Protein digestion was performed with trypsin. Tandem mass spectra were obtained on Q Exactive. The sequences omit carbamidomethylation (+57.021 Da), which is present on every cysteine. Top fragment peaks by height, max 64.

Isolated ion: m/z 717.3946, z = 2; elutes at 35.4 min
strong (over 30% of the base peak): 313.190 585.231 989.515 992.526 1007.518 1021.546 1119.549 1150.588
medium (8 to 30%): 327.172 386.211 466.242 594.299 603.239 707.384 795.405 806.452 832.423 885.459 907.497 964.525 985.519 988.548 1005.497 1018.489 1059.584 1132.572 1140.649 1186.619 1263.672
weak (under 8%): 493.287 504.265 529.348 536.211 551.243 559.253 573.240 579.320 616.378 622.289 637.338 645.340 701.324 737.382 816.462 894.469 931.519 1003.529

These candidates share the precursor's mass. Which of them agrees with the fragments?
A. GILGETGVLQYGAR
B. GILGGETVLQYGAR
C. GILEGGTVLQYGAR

Chosen: C (GILEGGTVLQYGAR).

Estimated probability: 0.99
Assigned peaks:
466.242 y4
594.299 y5
707.384 y6
806.452 y7
907.497 y8
964.525 y9
1003.529 y10-18
1021.546 y10
1132.572 y11-18
1150.588 y11
1263.672 y12